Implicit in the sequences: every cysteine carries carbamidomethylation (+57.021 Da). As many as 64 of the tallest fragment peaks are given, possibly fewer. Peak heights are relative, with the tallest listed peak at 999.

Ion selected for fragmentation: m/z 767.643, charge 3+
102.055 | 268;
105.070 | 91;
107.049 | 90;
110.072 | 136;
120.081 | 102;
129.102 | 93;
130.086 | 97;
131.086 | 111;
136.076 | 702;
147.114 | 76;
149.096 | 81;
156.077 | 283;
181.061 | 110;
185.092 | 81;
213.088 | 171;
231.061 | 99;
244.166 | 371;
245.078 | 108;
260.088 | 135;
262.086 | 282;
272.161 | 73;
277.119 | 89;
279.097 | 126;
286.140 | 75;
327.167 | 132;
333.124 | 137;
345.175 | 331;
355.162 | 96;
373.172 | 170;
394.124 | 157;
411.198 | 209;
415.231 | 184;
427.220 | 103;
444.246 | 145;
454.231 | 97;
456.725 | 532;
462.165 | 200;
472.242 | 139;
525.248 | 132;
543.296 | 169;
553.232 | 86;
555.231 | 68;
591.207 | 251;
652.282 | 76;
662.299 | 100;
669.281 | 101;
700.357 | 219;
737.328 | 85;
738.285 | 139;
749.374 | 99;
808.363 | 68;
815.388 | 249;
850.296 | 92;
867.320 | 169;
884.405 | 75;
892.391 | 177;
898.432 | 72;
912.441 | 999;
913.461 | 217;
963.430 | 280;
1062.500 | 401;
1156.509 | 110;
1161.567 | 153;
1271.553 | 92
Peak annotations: nothing assigned
Top hit: no reliable match
Measured neutral mass: 2299.907 Da

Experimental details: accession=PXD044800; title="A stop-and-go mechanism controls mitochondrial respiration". Species: Saccharomyces cerevisiae. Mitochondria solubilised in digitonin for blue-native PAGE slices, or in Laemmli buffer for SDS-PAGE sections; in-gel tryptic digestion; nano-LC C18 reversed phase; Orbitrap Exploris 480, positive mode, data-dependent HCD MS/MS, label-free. The sample: material: mitochondria. Enzyme: trypsin. The experiment used Orbitrap Exploris 480 as its mass spectrometer.